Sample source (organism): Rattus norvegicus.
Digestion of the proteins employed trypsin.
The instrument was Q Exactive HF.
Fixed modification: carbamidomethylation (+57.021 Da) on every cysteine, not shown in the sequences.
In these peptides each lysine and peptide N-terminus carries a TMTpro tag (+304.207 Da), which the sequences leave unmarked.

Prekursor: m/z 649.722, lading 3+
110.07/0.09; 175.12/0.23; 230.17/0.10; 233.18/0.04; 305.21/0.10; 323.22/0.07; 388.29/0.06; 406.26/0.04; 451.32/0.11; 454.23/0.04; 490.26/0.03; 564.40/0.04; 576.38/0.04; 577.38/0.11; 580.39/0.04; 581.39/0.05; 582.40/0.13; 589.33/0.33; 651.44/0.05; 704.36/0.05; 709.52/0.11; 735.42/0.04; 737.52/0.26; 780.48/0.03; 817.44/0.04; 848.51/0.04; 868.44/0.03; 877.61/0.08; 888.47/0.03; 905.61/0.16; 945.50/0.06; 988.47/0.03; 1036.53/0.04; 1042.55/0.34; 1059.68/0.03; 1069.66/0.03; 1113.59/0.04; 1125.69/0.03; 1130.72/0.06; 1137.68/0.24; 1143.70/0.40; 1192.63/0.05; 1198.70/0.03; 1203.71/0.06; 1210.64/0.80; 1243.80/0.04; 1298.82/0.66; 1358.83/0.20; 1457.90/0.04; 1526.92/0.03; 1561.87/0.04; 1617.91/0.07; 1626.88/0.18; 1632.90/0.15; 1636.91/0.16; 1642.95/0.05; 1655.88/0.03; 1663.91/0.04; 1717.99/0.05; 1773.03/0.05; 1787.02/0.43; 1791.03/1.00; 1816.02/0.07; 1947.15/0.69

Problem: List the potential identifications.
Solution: {"KPAPGALDVSLN[+0.9840]R": "strong, 95%"}

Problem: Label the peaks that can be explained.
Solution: 175.12 y1, 490.26 y4, 589.33 y5, 704.36 y6, 817.44 y7, 888.47 y8, 945.50 y9, 1042.55 y10, 1113.59 y11, 1210.64 y12, 737.52 b1, 905.61 b3, 1059.68 b5, 1130.72 b6, 1243.80 b7, 1358.83 b8, 1457.90 b9, 1773.03 b12, 1192.63 y12-H2O, 1526.92 b10-H2O, 709.52 a1, 877.61 a3, 1947.15 parent, 454.23 internal PGALD, 305.21 intact tag

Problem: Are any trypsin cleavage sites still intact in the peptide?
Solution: No missed cleavages.